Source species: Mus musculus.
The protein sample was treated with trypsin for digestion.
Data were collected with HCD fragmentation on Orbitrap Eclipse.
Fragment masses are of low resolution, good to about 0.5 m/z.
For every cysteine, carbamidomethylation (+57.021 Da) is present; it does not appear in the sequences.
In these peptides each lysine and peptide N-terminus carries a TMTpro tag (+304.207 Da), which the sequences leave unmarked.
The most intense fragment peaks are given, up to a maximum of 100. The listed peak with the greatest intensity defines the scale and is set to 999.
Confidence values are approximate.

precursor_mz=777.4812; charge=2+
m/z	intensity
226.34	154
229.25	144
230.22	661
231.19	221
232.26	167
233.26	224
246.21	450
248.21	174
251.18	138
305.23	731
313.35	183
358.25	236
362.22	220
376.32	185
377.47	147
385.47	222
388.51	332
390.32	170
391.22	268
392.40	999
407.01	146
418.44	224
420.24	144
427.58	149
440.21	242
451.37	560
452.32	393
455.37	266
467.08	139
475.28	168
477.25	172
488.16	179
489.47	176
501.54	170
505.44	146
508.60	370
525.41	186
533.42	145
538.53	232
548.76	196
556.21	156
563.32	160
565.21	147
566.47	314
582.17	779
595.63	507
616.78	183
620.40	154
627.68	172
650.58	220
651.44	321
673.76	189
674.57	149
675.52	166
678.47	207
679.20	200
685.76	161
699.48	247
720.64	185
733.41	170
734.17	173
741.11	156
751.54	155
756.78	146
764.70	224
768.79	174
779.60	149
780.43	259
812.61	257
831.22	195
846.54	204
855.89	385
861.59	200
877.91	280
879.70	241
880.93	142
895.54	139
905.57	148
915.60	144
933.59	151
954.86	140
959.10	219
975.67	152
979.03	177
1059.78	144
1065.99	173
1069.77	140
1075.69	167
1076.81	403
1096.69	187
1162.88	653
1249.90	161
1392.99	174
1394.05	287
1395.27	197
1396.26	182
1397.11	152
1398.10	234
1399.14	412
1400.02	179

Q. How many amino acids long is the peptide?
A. 9 residues long.

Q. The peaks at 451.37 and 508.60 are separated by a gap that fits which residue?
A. Peak-to-peak difference 57.23; matches glycine (G), residue mass 57.02.

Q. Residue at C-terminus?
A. That is lysine (K).

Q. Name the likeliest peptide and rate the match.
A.
  SPPIFLSGK (0.95)

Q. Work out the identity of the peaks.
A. 451.37 [y1] | 508.60 [y2] | 595.63 [y3] | 855.89 [y5] | 1065.99 [y7] | 1162.88 [y8] | 582.17 [y8++] | 392.40 [b1] | 489.47 [b2] | 699.48 [b4] | 846.54 [b5] | 768.79 [precursor-H2O++]

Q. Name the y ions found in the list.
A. y1, y2, y3, y5, y7 and y8.

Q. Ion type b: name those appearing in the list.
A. b1, b2, b4 and b5.

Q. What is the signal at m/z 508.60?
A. The ion y2 accounts for m/z 508.60: the last 2 residues (GK), charge 1+.

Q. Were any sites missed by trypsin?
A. None.